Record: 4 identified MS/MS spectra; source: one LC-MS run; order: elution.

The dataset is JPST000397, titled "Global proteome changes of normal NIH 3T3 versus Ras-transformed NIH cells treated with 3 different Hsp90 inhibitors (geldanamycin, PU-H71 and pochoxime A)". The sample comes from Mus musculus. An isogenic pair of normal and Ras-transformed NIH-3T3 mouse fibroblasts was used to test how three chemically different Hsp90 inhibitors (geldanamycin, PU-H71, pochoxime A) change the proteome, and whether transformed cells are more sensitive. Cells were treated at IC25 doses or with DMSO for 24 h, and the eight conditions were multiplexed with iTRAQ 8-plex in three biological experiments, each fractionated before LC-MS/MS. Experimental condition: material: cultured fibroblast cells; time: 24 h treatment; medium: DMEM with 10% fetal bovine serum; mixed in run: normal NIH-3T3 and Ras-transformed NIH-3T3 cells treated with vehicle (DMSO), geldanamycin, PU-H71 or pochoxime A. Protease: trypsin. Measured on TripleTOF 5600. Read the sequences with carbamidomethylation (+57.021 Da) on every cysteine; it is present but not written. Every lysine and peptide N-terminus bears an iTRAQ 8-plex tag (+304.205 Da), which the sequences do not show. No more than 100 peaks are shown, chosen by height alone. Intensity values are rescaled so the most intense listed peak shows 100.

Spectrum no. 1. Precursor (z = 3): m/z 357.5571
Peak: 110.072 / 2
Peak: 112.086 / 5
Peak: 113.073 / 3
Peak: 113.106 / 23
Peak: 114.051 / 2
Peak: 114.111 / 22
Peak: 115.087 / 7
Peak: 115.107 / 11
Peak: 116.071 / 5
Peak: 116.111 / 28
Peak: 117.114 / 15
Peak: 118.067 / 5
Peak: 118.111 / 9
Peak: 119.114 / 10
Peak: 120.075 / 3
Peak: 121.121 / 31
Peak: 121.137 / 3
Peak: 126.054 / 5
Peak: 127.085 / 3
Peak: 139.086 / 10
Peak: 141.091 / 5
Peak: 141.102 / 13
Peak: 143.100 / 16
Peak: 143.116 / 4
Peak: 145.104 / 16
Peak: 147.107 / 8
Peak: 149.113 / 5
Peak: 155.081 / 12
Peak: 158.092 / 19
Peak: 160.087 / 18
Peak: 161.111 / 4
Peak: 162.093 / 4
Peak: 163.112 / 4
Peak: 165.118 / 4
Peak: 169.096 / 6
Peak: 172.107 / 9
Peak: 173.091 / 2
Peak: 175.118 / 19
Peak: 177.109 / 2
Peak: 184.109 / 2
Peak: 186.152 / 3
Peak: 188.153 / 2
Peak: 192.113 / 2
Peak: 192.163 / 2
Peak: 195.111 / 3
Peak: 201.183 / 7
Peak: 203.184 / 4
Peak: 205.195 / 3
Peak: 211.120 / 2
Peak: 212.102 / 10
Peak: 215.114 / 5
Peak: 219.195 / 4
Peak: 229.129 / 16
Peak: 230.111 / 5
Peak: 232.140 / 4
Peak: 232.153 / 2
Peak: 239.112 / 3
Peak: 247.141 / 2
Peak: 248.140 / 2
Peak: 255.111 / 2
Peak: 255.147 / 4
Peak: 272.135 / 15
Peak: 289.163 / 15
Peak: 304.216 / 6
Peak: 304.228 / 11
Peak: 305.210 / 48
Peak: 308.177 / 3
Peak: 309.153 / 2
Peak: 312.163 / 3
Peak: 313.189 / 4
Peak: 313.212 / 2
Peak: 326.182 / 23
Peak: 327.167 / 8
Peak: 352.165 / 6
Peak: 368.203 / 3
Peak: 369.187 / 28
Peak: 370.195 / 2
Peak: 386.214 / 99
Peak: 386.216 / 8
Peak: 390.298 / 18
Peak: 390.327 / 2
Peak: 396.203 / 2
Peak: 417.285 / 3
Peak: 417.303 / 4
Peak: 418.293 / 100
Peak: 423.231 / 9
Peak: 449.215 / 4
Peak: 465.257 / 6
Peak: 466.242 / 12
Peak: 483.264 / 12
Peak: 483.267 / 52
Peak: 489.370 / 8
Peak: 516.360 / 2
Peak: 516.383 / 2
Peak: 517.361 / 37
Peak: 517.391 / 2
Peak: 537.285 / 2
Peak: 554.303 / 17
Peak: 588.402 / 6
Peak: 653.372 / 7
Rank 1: IVAPPGGR (0.99)
Neutral mass: 1069.649 Da
Peak annotations: 112.086 = Imm-R-NH3 | 113.106 = tag reporter | 114.111 = tag reporter | 115.107 = tag reporter | 116.111 = tag reporter | 117.114 = tag reporter | 118.111 = tag reporter | 119.114 = tag reporter | 121.121 = tag reporter | 127.085 = int(PG-CO) | 141.102 = int(AP-CO) | 155.081 = int(PG) | 158.092 = y1-NH3 | 169.096 = int(AP) | 175.118 = y1 | 195.111 = int(PP) | 212.102 = int(PGG) | 215.114 = y2-NH3 | 232.140 = y2 | 272.135 = y3-NH3 | 289.163 = y3 | 305.210 = intact tag | 309.153 = int(PPGG) | 368.203 = y4-H2O | 369.187 = y4-NH3 | 386.214 = y4 | 390.298 = a1 | 418.293 = b1 | 466.242 = y5-NH3 | 483.267 = y5 | 489.370 = a2 | 517.361 = b2 | 554.303 = y6 | 588.402 = b3 | 653.372 = y7

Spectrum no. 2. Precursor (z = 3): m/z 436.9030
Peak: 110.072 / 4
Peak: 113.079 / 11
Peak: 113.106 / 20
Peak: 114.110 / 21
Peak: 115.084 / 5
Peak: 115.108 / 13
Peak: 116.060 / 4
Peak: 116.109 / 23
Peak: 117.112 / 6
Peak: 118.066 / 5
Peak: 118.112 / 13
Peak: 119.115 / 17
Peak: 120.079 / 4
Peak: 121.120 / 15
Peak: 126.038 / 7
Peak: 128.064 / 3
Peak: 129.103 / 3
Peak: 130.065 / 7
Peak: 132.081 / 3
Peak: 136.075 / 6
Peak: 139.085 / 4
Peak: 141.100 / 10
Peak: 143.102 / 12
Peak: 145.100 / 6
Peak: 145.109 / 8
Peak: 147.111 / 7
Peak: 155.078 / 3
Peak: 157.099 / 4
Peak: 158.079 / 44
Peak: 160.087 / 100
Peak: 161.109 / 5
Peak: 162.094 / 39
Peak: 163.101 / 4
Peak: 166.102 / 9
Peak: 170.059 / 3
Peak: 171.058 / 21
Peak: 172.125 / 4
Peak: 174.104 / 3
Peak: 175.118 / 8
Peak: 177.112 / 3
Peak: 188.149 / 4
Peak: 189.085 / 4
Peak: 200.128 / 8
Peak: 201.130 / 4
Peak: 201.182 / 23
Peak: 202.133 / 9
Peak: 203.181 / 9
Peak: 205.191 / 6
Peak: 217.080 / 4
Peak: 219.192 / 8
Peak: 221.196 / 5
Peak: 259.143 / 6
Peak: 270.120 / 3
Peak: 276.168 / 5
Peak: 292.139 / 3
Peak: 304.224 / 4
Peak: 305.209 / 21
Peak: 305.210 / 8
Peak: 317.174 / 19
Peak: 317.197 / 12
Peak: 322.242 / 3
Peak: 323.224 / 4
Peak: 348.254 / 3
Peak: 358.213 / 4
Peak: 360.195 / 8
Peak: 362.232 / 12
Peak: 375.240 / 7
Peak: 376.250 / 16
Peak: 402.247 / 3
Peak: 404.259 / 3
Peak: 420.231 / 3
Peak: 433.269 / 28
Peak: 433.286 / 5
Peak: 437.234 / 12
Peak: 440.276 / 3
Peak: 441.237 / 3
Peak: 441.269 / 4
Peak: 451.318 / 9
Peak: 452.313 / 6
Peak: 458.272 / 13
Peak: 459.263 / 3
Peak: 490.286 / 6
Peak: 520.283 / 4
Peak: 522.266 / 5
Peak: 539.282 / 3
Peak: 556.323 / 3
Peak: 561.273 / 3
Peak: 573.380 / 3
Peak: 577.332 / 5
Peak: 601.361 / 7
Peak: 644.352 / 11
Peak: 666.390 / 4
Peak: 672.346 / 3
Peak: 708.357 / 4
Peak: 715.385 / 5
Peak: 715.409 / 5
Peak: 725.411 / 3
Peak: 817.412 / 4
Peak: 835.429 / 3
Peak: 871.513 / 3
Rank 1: AGPAWM(+15.99)VTR (0.90)
Neutral mass: 1307.687 Da
Peak annotations: 113.106 = tag reporter | 114.110 = tag reporter | 115.108 = tag reporter | 116.109 = tag reporter | 117.112 = tag reporter | 118.112 = tag reporter | 119.115 = tag reporter | 121.120 = tag reporter | 175.118 = y1 | 259.143 = y2-NH3 | 276.168 = y2 | 305.210 = intact tag | 348.254 = a1 | 358.213 = y3-NH3 | 375.240 = y3 | 376.250 = b1 | 433.269 = b2 | 458.272 = y4-CH4SO | 522.266 = y4 | 601.361 = b4 | 644.352 = y5-CH4SO | 708.357 = y5 | 715.385 = y6-CH4SO

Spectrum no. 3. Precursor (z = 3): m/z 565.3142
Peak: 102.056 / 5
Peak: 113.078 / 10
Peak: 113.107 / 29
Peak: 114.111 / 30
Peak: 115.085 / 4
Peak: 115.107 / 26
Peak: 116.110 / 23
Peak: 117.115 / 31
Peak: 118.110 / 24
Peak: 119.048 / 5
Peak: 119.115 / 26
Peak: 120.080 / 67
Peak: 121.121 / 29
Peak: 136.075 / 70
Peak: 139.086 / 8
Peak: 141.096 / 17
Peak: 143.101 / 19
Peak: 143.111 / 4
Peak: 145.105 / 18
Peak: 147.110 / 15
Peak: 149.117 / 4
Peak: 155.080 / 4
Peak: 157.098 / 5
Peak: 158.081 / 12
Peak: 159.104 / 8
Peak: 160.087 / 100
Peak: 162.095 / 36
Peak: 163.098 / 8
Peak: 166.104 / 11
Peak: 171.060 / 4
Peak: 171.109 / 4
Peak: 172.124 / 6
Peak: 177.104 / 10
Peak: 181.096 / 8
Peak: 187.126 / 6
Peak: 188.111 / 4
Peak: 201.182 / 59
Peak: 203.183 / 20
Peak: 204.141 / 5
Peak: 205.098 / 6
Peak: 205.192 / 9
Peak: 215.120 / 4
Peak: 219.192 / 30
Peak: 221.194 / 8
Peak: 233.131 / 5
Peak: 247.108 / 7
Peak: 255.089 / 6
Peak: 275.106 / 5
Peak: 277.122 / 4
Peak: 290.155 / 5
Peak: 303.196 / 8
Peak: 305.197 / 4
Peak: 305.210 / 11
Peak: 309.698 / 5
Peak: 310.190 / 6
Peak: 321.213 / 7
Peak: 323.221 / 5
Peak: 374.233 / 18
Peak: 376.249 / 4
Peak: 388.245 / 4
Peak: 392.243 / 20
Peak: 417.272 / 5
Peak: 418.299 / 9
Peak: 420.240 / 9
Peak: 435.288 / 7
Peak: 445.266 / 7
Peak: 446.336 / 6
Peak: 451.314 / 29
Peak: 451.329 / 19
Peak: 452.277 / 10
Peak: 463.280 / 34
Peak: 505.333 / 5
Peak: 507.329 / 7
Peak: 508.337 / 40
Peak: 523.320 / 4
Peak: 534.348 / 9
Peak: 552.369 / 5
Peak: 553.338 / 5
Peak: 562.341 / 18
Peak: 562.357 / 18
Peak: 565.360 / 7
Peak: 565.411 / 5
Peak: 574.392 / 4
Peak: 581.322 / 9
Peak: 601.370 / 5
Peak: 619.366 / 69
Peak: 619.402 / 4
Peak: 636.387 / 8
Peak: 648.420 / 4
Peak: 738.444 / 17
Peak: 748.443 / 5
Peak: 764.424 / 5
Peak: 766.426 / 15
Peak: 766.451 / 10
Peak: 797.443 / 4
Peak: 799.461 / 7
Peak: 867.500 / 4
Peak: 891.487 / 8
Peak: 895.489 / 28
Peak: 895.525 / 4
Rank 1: SAVGFEYQGK (0.99)
Neutral mass: 1692.921 Da
Peak annotations: 113.107 = tag reporter | 114.111 = tag reporter | 115.107 = tag reporter | 116.110 = tag reporter | 117.115 = tag reporter | 118.110 = tag reporter | 119.115 = tag reporter | 121.121 = tag reporter | 136.075 = Imm-Y | 305.210 = intact tag | 310.190 = y3-NH3^2 | 392.243 = b1 | 435.288 = a2 | 445.266 = b2-H2O | 451.314 = y1 | 463.280 = b2 | 508.337 = y2 | 534.348 = a3 | 562.357 = b3 | 601.370 = b4-H2O | 619.366 = b4 | 636.387 = y3 | 738.444 = a5 | 748.443 = b5-H2O | 766.451 = b5 | 799.461 = y4 | 895.489 = b6

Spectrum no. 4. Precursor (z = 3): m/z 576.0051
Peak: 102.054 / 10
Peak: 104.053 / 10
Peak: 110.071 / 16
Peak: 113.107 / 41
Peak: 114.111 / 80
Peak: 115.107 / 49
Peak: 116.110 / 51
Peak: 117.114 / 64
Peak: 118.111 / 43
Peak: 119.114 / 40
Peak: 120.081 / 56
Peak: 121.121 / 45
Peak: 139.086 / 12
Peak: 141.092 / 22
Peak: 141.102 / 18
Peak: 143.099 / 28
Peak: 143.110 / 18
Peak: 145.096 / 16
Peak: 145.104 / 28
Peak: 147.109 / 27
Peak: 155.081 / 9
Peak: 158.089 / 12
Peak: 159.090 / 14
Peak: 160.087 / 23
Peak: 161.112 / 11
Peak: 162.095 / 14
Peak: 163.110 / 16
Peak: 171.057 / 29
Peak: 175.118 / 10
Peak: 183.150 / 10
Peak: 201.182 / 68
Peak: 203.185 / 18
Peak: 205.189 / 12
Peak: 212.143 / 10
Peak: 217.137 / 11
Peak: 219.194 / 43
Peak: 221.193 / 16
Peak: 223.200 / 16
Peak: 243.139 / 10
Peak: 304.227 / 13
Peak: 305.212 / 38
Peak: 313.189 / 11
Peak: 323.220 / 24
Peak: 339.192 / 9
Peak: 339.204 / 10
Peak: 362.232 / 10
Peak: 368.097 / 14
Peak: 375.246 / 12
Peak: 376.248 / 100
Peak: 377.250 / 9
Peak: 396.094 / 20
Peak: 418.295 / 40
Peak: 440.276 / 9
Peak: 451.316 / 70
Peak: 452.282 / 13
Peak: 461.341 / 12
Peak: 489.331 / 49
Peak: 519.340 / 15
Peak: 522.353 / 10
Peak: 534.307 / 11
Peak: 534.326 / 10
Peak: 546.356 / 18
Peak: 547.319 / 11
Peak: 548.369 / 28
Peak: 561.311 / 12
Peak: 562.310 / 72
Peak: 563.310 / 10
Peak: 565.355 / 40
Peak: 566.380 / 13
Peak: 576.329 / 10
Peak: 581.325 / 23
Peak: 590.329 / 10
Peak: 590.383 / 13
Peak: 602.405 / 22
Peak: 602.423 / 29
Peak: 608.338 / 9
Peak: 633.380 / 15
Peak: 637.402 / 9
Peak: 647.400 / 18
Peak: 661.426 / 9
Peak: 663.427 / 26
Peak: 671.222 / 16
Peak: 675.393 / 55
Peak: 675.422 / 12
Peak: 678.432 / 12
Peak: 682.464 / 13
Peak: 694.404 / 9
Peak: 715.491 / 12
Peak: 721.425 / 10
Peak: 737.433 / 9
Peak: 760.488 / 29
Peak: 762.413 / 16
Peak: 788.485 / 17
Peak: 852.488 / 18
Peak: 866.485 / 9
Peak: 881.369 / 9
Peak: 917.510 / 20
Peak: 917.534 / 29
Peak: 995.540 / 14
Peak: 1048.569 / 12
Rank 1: AGEIIEMINK (0.99)
Neutral mass: 1724.993 Da
Peak annotations: 102.054 = Imm-E | 104.053 = Imm-M | 113.107 = tag reporter | 114.111 = tag reporter | 115.107 = tag reporter | 116.110 = tag reporter | 117.114 = tag reporter | 118.111 = tag reporter | 119.114 = tag reporter | 121.121 = tag reporter | 305.212 = intact tag | 376.248 = b1 | 377.250 = b1 isotope | 451.316 = y1 | 534.326 = a3 | 562.310 = b3 | 563.310 = b3 isotope | 565.355 = y2 | 647.400 = a4 | 661.426 = y3-NH3 | 675.393 = b4 | 678.432 = y3 | 760.488 = a5 | 788.485 = b5 | 917.534 = b6 | 1048.569 = b7